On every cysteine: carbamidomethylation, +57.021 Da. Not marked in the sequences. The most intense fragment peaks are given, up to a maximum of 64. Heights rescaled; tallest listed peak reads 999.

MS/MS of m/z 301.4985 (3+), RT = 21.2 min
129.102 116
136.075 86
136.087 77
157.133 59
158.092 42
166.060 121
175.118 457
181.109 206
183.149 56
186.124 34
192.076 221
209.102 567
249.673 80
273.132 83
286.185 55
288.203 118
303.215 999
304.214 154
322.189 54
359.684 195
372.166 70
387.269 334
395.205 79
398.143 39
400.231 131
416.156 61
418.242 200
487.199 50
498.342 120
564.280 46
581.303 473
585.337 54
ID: HAYDKLR
Confidence in the match: high
Also possible: none
Mods: none
Calculated mass: 901.4770 Da
Mass error: -3.7 ppm
Bond coverage: 5 of 6
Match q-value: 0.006
From protein: Intraflagellar transport protein 122 homolog (Ift122, A0ABK0LHF1)
Protein positions: 1028-1034
Taxon: Rattus norvegicus
Measured neutral mass: 901.474 Da
Order taken from the database: H1-A2
Peaks accounted for: 136.075 -> imm(Y), 158.092 -> y1-NH3+, 175.118 -> y1+, 181.109 -> a2+, 209.102 -> b2+, 288.203 -> y2+, 372.166 -> b3+, 487.199 -> b4+

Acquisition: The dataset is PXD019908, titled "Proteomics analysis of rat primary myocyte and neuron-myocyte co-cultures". Organism(s): Rattus norvegicus. For digestion, trypsin was used. Measurements were performed with Q Exactive as the instrument.